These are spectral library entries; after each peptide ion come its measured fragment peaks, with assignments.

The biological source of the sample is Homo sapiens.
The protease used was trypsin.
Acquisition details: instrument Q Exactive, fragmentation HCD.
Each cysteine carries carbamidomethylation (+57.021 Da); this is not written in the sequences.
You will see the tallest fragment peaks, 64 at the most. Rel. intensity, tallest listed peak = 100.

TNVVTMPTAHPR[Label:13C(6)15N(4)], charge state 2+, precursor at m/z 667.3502
Mz: 104.054; relInt: 1; ann: Imm-M
Mz: 110.072; relInt: 2; ann: Imm-H
Mz: 113.035; relInt: 3
Mz: 129.066; relInt: 6
Mz: 129.102; relInt: 2
Mz: 147.113; relInt: 2
Mz: 171.076; relInt: 4
Mz: 171.149; relInt: 3; ann: internal-VV-CO
Mz: 172.071; relInt: 4
Mz: 181.061; relInt: 3
Mz: 185.127; relInt: 3; ann: y1
Mz: 186.123; relInt: 4; ann: internal-NV-CO
Mz: 188.103; relInt: 4; ann: a2
Mz: 197.128; relInt: 4
Mz: 198.087; relInt: 3; ann: b2-H2O
Mz: 199.072; relInt: 4; ann: b2-NH3
Mz: 199.144; relInt: 2; ann: internal-VV
Mz: 201.123; relInt: 3; ann: internal-VT
Mz: 205.100; relInt: 2
Mz: 214.119; relInt: 2; ann: internal-NV
Mz: 216.098; relInt: 100; ann: b2
Mz: 264.156; relInt: 2
Mz: 270.144; relInt: 5; ann: internal-PTA
Mz: 282.180; relInt: 16; ann: y2
Mz: 287.171; relInt: 4; ann: a3
Mz: 297.156; relInt: 2; ann: b3-H2O
Mz: 298.141; relInt: 2; ann: b3-NH3
Mz: 300.189; relInt: 3; ann: internal-VVT
Mz: 315.166; relInt: 41; ann: b3
Mz: 344.691; relInt: 4; ann: y6 2+
Mz: 353.182; relInt: 2
Mz: 369.214; relInt: 4
Mz: 379.208; relInt: 4
Mz: 386.239; relInt: 2; ann: a4
Mz: 398.205; relInt: 3
Mz: 401.214; relInt: 2
Mz: 407.202; relInt: 4; ann: internal-PTAH
Mz: 414.234; relInt: 3; ann: b4
Mz: 416.210; relInt: 2
Mz: 419.239; relInt: 4; ann: y3
Mz: 452.249; relInt: 2
Mz: 490.275; relInt: 2; ann: y4
Mz: 497.272; relInt: 3; ann: b5-H2O
Mz: 498.258; relInt: 2; ann: b5-NH3
Mz: 515.282; relInt: 3; ann: b5
Mz: 529.244; relInt: 2
Mz: 591.322; relInt: 2; ann: y5
Mz: 611.296; relInt: 2
Mz: 639.286; relInt: 2
Mz: 670.349; relInt: 4
Mz: 687.376; relInt: 4
Mz: 688.375; relInt: 51; ann: y6
Mz: 818.406; relInt: 2
Mz: 819.416; relInt: 17; ann: y7
Mz: 876.435; relInt: 2
Mz: 902.449; relInt: 4; ann: y8-H2O
Mz: 919.459; relInt: 3
Mz: 920.463; relInt: 52; ann: y8
Mz: 1001.508; relInt: 2
Mz: 1018.529; relInt: 2
Mz: 1019.532; relInt: 28; ann: y9
Mz: 1118.597; relInt: 6; ann: y10
Probability: 99%

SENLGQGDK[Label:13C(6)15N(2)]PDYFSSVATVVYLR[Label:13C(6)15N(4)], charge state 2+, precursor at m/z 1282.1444
Mz: 120.081; relInt: 4; ann: Imm-F
Mz: 137.116; relInt: 36
Mz: 180.102; relInt: 4
Mz: 185.127; relInt: 38; ann: y1
Mz: 186.087; relInt: 9; ann: internal-GQ
Mz: 189.087; relInt: 4; ann: a2
Mz: 200.140; relInt: 10; ann: internal-NL-CO
Mz: 213.087; relInt: 4; ann: internal-PD
Mz: 217.082; relInt: 24; ann: b2
Mz: 228.135; relInt: 14; ann: internal-NL
Mz: 252.143; relInt: 8; ann: internal-DK[Label:13C(6)15N(2)]
Mz: 291.155; relInt: 9
Mz: 298.212; relInt: 10; ann: y2
Mz: 301.115; relInt: 7; ann: internal-QGD
Mz: 331.124; relInt: 52; ann: b3
Mz: 341.111; relInt: 8
Mz: 358.133; relInt: 17; ann: internal-GQGD
Mz: 416.212; relInt: 17; ann: a4
Mz: 444.208; relInt: 22; ann: b4
Mz: 459.211; relInt: 9
Mz: 461.275; relInt: 31; ann: y3
Mz: 471.224; relInt: 10
Mz: 477.225; relInt: 8
Mz: 484.208; relInt: 9; ann: b5-NH3
Mz: 494.247; relInt: 9
Mz: 501.232; relInt: 10; ann: b5
Mz: 518.258; relInt: 8
Mz: 560.344; relInt: 29; ann: y4
Mz: 582.253; relInt: 4
Mz: 585.266; relInt: 7
Mz: 588.312; relInt: 4
Mz: 612.268; relInt: 10; ann: b6-NH3
Mz: 629.293; relInt: 10; ann: b6
Mz: 659.409; relInt: 13; ann: y5
Mz: 669.286; relInt: 7; ann: b7-NH3
Mz: 686.317; relInt: 4; ann: b7
Mz: 760.457; relInt: 20; ann: y6
Mz: 801.342; relInt: 8; ann: b8
Mz: 831.499; relInt: 28; ann: y7
Mz: 881.982; relInt: 16; ann: y15 2+
Mz: 919.438; relInt: 4; ann: b9-H2O
Mz: 930.562; relInt: 4; ann: y8
Mz: 968.001; relInt: 7; ann: y17 2+
Mz: 1017.601; relInt: 9; ann: y9
Mz: 1023.018; relInt: 4; ann: y18-H2O 2+
Mz: 1023.525; relInt: 11; ann: y18-NH3 2+
Mz: 1060.537; relInt: 16; ann: y19 2+
Mz: 1072.483; relInt: 8
Mz: 1104.632; relInt: 31; ann: y10
Mz: 1117.082; relInt: 10; ann: y20 2+
Mz: 1149.520; relInt: 20; ann: b11
Mz: 1174.097; relInt: 11; ann: y21 2+
Mz: 1217.656; relInt: 16
Mz: 1230.123; relInt: 4; ann: y22-NH3 2+
Mz: 1251.691; relInt: 23; ann: y11
Mz: 1273.152; relInt: 19; ann: precursor-H2O 2+
Mz: 1273.636; relInt: 40; ann: precursor-NH3 2+
Mz: 1414.754; relInt: 26; ann: y12
Mz: 1530.774; relInt: 7
Mz: 1625.887; relInt: 6
Mz: 1626.836; relInt: 100; ann: y14
Mz: 1762.962; relInt: 16; ann: y15
Mz: 1934.956; relInt: 9
Mz: 2120.000; relInt: 6
Probability: 99%

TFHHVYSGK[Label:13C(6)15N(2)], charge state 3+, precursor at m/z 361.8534
Mz: 101.072; relInt: 11
Mz: 110.072; relInt: 86; ann: Imm-H
Mz: 120.081; relInt: 100; ann: Imm-F
Mz: 120.095; relInt: 8
Mz: 129.103; relInt: 4
Mz: 136.076; relInt: 28; ann: Imm-Y
Mz: 137.103; relInt: 26
Mz: 137.116; relInt: 43; ann: y1-H2O
Mz: 140.071; relInt: 4
Mz: 155.127; relInt: 20; ann: y1
Mz: 165.102; relInt: 9
Mz: 165.869; relInt: 2
Mz: 166.061; relInt: 11
Mz: 169.850; relInt: 2
Mz: 176.106; relInt: 4
Mz: 185.127; relInt: 4
Mz: 194.123; relInt: 2
Mz: 194.139; relInt: 4; ann: y2-H2O
Mz: 202.108; relInt: 3
Mz: 203.117; relInt: 3
Mz: 209.140; relInt: 17; ann: internal-HV-CO
Mz: 212.118; relInt: 4
Mz: 212.149; relInt: 26; ann: y2
Mz: 221.129; relInt: 44; ann: a2
Mz: 237.135; relInt: 17; ann: internal-HV
Mz: 247.130; relInt: 4; ann: internal-HH-CO
Mz: 257.138; relInt: 4; ann: internal-FH-CO
Mz: 258.098; relInt: 9
Mz: 268.108; relInt: 3
Mz: 275.124; relInt: 16; ann: internal-HH
Mz: 276.132; relInt: 3
Mz: 282.180; relInt: 10
Mz: 285.134; relInt: 21; ann: internal-FH
Mz: 299.181; relInt: 28; ann: y3
Mz: 356.183; relInt: 10
Mz: 368.170; relInt: 3; ann: b3-H2O
Mz: 374.193; relInt: 8; ann: internal-HHV
Mz: 382.185; relInt: 8
Mz: 386.183; relInt: 9; ann: b3
Mz: 418.216; relInt: 7; ann: y7 2+
Mz: 422.193; relInt: 4; ann: internal-FHH
Mz: 430.266; relInt: 7
Mz: 462.243; relInt: 21; ann: y4
Mz: 495.247; relInt: 3
Mz: 505.231; relInt: 4; ann: b4-H2O
Mz: 541.296; relInt: 10
Mz: 558.324; relInt: 15
Mz: 561.311; relInt: 10; ann: y5
Mz: 698.371; relInt: 9; ann: y6
Mz: 760.455; relInt: 3
Probability: 99%

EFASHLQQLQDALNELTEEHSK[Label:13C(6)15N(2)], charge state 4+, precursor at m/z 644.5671
Mz: 101.071; relInt: 92; ann: Imm-Q
Mz: 102.055; relInt: 37; ann: a1
Mz: 110.071; relInt: 62; ann: Imm-H
Mz: 120.081; relInt: 74; ann: Imm-F
Mz: 129.066; relInt: 16
Mz: 131.118; relInt: 13
Mz: 137.116; relInt: 17; ann: y1-H2O
Mz: 155.127; relInt: 13; ann: y1
Mz: 157.133; relInt: 13
Mz: 159.076; relInt: 15; ann: internal-AS
Mz: 173.128; relInt: 18
Mz: 186.091; relInt: 12
Mz: 187.071; relInt: 20; ann: internal-DA
Mz: 197.128; relInt: 19
Mz: 201.123; relInt: 16
Mz: 216.097; relInt: 16; ann: internal-QD-CO
Mz: 225.098; relInt: 26; ann: internal-SH
Mz: 225.123; relInt: 12
Mz: 226.082; relInt: 23
Mz: 227.066; relInt: 13
Mz: 228.134; relInt: 20; ann: internal-LN
Mz: 231.113; relInt: 80
Mz: 242.157; relInt: 32; ann: y2
Mz: 244.092; relInt: 67; ann: internal-QD
Mz: 249.123; relInt: 58; ann: a2
Mz: 259.108; relInt: 19; ann: b2-H2O
Mz: 267.108; relInt: 12; ann: internal-EH
Mz: 296.135; relInt: 12; ann: internal-ASH
Mz: 315.129; relInt: 27; ann: internal-QDA
Mz: 340.149; relInt: 12
Mz: 357.176; relInt: 29; ann: internal-LQD
Mz: 361.206; relInt: 14; ann: y3-H2O
Mz: 379.217; relInt: 53; ann: y3
Mz: 398.193; relInt: 12; ann: b7-H2O 2+
Mz: 428.213; relInt: 12; ann: internal-LQDA
Mz: 462.220; relInt: 16; ann: b8-H2O 2+
Mz: 466.239; relInt: 16; ann: internal-SHLQ
Mz: 490.247; relInt: 14; ann: y4-H2O
Mz: 508.262; relInt: 30; ann: y4
Mz: 526.238; relInt: 20
Mz: 536.219; relInt: 12
Mz: 537.286; relInt: 12
Mz: 554.234; relInt: 46; ann: b5-H2O
Mz: 619.289; relInt: 18; ann: y5-H2O
Mz: 637.302; relInt: 28; ann: y5
Mz: 639.323; relInt: 14
Mz: 665.334; relInt: 12
Mz: 667.319; relInt: 47; ann: b6-H2O
Mz: 684.344; relInt: 29
Mz: 685.339; relInt: 16
Mz: 738.349; relInt: 100; ann: y6
Mz: 752.359; relInt: 13; ann: y13-H2O 2+
Mz: 795.376; relInt: 70; ann: b7-H2O
Mz: 812.403; relInt: 18
Mz: 813.397; relInt: 18; ann: b7
Mz: 819.401; relInt: 12
Mz: 851.433; relInt: 55; ann: y7
Mz: 923.435; relInt: 61; ann: b8-H2O
Mz: 941.441; relInt: 12; ann: b8
Mz: 962.464; relInt: 12; ann: y8-H2O
Mz: 980.475; relInt: 32; ann: y8
Mz: 1036.520; relInt: 13; ann: b9-H2O
Mz: 1077.498; relInt: 13; ann: y9-NH3
Mz: 1094.519; relInt: 43; ann: y9
Probability: 99%